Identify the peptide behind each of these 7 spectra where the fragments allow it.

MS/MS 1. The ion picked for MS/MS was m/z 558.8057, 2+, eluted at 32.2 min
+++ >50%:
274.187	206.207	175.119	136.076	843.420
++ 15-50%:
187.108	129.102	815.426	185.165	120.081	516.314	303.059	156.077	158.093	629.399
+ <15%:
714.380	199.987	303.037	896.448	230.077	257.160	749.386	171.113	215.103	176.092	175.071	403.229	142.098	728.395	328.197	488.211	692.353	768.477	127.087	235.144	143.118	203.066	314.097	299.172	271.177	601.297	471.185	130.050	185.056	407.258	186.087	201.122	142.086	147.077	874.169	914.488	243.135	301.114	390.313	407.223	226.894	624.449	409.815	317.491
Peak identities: 158.09 (y(1)-NH3) | 175.07 (a(2)) | 175.12 (y(1)) | 185.06 (b(2)-H2O) | 203.07 (b(2)) | 257.16 (y(2)-NH3) | 274.19 (y(2)) | 314.10 (b(3)-H2O) | 403.23 (y(3)) | 471.19 (b(4)-NH3) | 488.21 (b(4)) | 516.31 (y(4)) | 601.30 (b(5)) | 629.40 (y(5)) | 714.38 (b(6)) | 768.48 (y(6)-NH3) | 815.43 (a(7)) | 843.42 (b(7))
Top hit: DSERLLEVR, probability 0.99

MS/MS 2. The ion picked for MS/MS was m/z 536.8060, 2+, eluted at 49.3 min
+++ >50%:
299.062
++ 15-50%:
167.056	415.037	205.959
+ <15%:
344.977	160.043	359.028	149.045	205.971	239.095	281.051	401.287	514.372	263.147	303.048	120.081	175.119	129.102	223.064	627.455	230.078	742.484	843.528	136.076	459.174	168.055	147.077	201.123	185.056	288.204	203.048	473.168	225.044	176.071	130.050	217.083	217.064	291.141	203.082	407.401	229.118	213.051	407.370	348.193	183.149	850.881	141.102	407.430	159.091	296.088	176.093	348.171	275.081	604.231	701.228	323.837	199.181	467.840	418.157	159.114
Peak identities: 175.12 (y(1)) | 217.08 (b(2)) | 288.20 (y(2)) | 401.29 (y(3)) | 514.37 (y(4)) | 627.46 (y(5)) | 742.48 (y(6))
Top hit: ESNDLLLIR, probability 0.90

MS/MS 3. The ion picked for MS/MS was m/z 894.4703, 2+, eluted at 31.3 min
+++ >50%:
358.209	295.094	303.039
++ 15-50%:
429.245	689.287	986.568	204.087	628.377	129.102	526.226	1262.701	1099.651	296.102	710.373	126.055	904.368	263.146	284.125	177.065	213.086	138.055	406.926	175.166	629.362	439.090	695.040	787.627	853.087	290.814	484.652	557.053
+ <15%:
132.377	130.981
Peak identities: 129.10 (y(1)-H2O) | 213.09 (b(2)) | 284.13 (b(3)) | 358.21 (y(4)) | 429.25 (y(5)) | 526.23 (b(6)) | 628.38 (y(7)) | 689.29 (b(7)) | 986.57 (y(11)) | 1099.65 (y(12)) | 1262.70 (y(13))
Top hit: DPAGGQYLTVSAAKAPGGK, probability 0.90

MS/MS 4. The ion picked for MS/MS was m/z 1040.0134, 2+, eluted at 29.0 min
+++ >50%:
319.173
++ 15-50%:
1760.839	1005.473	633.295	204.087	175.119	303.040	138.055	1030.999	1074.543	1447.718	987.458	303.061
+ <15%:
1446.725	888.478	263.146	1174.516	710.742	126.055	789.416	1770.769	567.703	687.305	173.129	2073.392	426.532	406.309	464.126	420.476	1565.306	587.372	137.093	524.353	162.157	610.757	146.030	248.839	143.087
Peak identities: 175.12 (y(1)) | 319.17 (y(3)) | 633.30 (y(6)) | 789.42 (b(7)) | 888.48 (b(8)) | 987.46 (y(9)-H2O) | 1005.47 (y(9)) | 1031.00 (parent-H2O(2+)) | 1074.54 (b(10)) | 1174.52 (y(11)-NH3) | 1446.73 (b(13)) | 1447.72 (b(13) isotope) | 1760.84 (b(16))
Top hit: LFAEEKAVADTRDQADGSR, probability 0.90

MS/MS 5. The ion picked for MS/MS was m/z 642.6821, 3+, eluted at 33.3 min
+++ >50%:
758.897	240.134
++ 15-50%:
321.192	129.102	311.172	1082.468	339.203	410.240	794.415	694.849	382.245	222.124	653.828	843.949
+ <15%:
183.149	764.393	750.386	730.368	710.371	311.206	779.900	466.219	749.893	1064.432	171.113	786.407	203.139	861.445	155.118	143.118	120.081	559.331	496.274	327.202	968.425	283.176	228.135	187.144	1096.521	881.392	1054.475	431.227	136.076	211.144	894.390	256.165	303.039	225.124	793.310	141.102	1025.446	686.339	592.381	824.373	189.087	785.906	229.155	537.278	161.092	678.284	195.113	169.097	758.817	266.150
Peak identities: 120.08 (immonium F) | 129.10 (y(1)-H2O) | 141.10 (internal AP-CO) | 143.12 (internal VA-CO) | 169.10 (internal AP) | 171.11 (internal VA) | 183.15 (internal PL-CO) | 211.14 (internal PL) | 222.12 (b(2)-H2O) | 240.13 (b(2)) | 311.21 (a(3)) | 321.19 (b(3)-H2O) | 339.20 (b(3)) | 382.25 (a(4)) | 410.24 (b(4)) | 496.27 (y(8)(2+)) | 559.33 (y(5)) | 653.83 (y(11)(2+)) | 710.37 (y(12)(2+)) | 749.89 (y(13)-H2O(2+)) | 750.39 (y(13)-NH3(2+)) | 758.90 (y(13)(2+)) | 785.91 (y(14)-NH3(2+)) | 794.42 (y(14)(2+)) | 843.95 (y(15)(2+))
Top hit: (pyro)-QKVAPLGEEFREGARQK, probability 0.90

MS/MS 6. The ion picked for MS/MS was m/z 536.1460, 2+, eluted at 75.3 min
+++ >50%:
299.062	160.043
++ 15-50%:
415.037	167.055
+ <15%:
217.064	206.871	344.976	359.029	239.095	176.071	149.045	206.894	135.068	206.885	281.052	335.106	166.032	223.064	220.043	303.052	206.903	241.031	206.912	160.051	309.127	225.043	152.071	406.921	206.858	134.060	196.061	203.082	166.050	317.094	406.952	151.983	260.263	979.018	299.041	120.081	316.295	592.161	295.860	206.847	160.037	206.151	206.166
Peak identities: none
Top hit: none found

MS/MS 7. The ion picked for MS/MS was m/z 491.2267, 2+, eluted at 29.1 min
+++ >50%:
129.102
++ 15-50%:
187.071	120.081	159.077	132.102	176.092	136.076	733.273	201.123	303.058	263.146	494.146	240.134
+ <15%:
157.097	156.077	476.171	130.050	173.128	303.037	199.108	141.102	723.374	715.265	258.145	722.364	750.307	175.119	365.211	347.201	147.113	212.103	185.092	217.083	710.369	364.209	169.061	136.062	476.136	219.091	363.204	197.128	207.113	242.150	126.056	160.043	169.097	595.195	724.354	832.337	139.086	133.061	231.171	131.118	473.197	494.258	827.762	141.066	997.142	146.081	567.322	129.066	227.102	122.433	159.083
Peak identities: none
Top hit: not identified

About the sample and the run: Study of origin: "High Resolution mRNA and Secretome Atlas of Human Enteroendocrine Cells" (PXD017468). Species of origin: Homo sapiens. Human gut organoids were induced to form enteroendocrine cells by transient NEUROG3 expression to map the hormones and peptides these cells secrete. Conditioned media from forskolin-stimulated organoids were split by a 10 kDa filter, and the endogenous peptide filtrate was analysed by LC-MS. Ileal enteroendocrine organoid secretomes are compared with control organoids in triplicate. The digest was prepared with trypsin. Instrument and fragmentation method: Q Exactive HF, HCD.